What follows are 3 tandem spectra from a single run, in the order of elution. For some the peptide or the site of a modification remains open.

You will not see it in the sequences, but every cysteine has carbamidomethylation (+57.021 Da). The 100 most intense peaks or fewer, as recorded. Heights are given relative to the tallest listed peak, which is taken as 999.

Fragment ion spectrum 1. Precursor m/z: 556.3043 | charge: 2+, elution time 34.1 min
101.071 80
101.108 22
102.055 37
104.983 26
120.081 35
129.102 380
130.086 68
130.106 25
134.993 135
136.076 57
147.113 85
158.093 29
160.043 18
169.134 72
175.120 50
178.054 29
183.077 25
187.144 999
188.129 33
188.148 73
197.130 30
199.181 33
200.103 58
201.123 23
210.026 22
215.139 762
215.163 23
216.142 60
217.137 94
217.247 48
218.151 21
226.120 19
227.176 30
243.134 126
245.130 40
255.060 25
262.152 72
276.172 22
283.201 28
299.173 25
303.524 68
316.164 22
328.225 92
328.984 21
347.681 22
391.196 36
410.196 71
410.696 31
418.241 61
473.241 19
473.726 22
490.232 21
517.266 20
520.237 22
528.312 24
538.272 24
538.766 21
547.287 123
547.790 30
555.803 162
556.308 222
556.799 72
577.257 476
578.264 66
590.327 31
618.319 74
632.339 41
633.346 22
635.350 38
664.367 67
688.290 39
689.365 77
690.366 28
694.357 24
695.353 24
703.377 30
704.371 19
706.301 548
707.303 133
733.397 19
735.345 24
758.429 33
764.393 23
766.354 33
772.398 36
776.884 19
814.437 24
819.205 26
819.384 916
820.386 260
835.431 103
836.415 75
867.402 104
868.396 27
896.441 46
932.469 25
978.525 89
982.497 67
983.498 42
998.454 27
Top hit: KFAEFAAQAK picked at isotope +1 (prob. 0.85)
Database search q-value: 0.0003; Order taken from the database: F5-A6, A7-Q8
Interpreted peaks:
| m/z | ion |
|---|---|
| 101.071 | imm. Q |
| 101.108 | a1 |
| 102.055 | imm. E |
| 120.081 | imm. F |
| 129.102 | y1-H2O |
| 130.086 | y1-NH3 |
| 130.106 | y1-H2O iso1 |
| 147.113 | y1 |
| 201.123 | y2-NH3 |
| 218.151 | y2 |
| 276.172 | b2 |
| 347.681 | b6^2 |
| 547.287 | precursor-NH3^2 |
| 547.790 | precursor-NH3^2 iso1 |
| 555.803 | precursor^2 |
| 556.308 | precursor^2 iso1 |
| 618.319 | y6-NH3 |
| 635.350 | y6 |
| 694.357 | b6 |
| 764.393 | y7 |
| 835.431 | y8 |
| 982.497 | y9 |
| 983.498 | y9 iso1 |

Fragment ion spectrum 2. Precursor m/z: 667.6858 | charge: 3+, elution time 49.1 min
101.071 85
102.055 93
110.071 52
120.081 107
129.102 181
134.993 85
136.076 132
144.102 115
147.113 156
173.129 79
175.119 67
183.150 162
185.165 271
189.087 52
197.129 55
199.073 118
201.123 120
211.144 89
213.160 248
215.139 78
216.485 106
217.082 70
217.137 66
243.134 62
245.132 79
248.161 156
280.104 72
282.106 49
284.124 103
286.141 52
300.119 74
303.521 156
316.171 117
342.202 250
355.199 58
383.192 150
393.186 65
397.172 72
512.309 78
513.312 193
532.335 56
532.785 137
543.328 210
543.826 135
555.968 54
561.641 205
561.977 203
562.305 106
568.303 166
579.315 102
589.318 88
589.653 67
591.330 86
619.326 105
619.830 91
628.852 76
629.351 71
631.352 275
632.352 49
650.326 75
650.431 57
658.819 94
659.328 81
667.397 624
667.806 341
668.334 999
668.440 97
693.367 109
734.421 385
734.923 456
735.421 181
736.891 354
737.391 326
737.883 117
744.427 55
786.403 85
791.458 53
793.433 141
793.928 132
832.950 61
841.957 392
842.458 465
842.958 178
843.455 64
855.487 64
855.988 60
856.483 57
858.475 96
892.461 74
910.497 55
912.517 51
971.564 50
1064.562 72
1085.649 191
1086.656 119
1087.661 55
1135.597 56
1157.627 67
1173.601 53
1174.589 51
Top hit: ESTPLSEVGELNIGSRPSK picked at isotope +1 (prob. 0.99)
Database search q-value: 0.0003; Order taken from the database: E1-S2, G9-E10, G14-S18
Interpreted peaks:
| m/z | ion |
|---|---|
| 102.055 | a1 |
| 129.102 | y1-H2O |
| 147.113 | y1 |
| 189.087 | a2 |
| 199.073 | b2-H2O |
| 217.082 | b2 |
| 286.141 | int. STP |
| 300.119 | b3-H2O |
| 397.172 | b4-H2O |
| 561.641 | y16^3 |
| 561.977 | y16^3 iso1 |
| 579.315 | y11^2 |
| 628.852 | y12^2 |
| 629.351 | y12^2 iso1 |
| 631.352 | y6 |
| 632.352 | y6 iso1 |
| 693.367 | y13^2 |
| 736.891 | y14^2 |
| 737.391 | y14^2 iso1 |
| 744.427 | y7 |
| 793.433 | y15^2 |
| 793.928 | y15^2 iso1 |
| 832.950 | y16-H2O^2 |
| 841.957 | y16^2 |
| 842.458 | y16^2 iso1 |
| 842.958 | y16^2 iso2 |
| 843.455 | y16^2 iso3 |
| 858.475 | y8 |
| 971.564 | y9 |
| 1157.627 | y11 |

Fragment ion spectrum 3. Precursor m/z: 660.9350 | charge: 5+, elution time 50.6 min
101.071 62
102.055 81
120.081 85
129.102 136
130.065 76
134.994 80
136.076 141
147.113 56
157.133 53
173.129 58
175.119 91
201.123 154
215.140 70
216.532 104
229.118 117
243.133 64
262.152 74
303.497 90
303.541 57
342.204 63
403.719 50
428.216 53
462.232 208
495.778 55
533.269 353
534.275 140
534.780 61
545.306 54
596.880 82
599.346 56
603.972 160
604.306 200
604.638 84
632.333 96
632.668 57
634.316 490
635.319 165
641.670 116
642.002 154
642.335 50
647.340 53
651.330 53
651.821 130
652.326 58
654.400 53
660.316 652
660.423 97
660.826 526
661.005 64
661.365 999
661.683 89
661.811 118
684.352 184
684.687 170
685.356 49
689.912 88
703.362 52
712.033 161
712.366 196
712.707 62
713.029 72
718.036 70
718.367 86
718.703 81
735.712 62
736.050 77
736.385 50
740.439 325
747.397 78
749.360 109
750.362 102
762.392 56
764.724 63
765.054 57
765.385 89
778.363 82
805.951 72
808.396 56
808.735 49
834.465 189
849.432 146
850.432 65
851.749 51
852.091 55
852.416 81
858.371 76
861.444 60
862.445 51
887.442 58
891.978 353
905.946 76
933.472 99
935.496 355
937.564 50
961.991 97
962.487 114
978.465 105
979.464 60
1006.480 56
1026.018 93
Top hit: SKM[+15.9949]GAVQNRLEHTINNLQTASENLTAAESR picked at isotope +1 (prob. 0.70); alternatively SKM[+15.9949]GAVQNRLEHTINN[+0.9840]LQTASENLTAAESR (prob. 0.10); alternatively SKM[+15.9949]GAVQNRLEHTIN[+0.9840]NLQTASENLTAAESR (prob. 0.05)
Interpreted peaks (best match):
| m/z | ion |
|---|---|
| 101.071 | imm. Q |
| 102.055 | imm. E |
| 175.119 | y1 |
| 262.152 | y2 |
| 462.232 | y4 |
| 533.269 | y5 |
| 534.275 | y5 iso1 |
| 603.972 | b16^3 |
| 604.306 | b16^3 iso1 |
| 604.638 | b16^3 iso2 |
| 634.316 | y6 |
| 635.319 | y6 iso1 |
| 641.670 | b17^3 |
| 642.002 | b17^3 iso1 |
| 642.335 | b17^3 iso2 |
| 684.352 | b12^2 |
| 718.036 | b19^3 |
| 718.367 | b19^3 iso1 |
| 718.703 | b19^3 iso2 |
| 747.397 | y7 |
| 851.749 | b23^3 |
| 852.091 | b23^3 iso1 |
| 861.444 | y8 |
| 862.445 | y8 iso1 |
| 961.991 | b17^2 |
| 962.487 | b17^2 iso1 |
| 1026.018 | b18^2 |

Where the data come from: This one is from Cohnella sp. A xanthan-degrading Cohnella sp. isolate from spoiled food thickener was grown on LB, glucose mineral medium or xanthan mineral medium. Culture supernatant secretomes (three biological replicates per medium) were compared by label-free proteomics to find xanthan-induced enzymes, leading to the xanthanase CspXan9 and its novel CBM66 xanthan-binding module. Experimental condition: strain: 56 VKM B-36720; genome: JAZDQE000000000; material: culture supernatant (secretome); extract: in-gel tryptic digest. Protein digestion was performed with trypsin. Precursors were fragmented using HCD; instrument: Q Exactive HF.